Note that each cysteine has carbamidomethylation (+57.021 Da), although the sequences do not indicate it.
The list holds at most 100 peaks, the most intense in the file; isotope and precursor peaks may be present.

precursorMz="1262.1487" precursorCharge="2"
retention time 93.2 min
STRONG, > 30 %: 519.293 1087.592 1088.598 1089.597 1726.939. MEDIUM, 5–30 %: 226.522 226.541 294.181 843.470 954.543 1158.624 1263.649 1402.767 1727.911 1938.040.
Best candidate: LVGDDSPNPGGITNVPFPNLPQFK
Match confidence: 60%
Not ruled out: another sequence or form, probability 40%
Annotation: {"294.181": "y(2)+", "519.293": "y(4)+", "843.470": "y(7)+", "1087.592": "y(9)+", "1088.598": "y(9)+ 13C", "1089.597": "y(9)+ 13C2"}

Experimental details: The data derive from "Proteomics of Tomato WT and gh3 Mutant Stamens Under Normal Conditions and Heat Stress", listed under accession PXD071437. Sample species: Solanum lycopersicum. Proteomes of tomato Micro-Tom wild type and gh3 mutant stamens are compared. Stamens from 10 mm buds were sampled under normal conditions and after 5 days of heat stress. The design tests genotype and heat effects. Experimental condition: strain: Micro-Tom; material: stamens from 10 mm floral buds. Peptides were produced with trypsin as the protease. The instrument in this experiment was Q Exactive.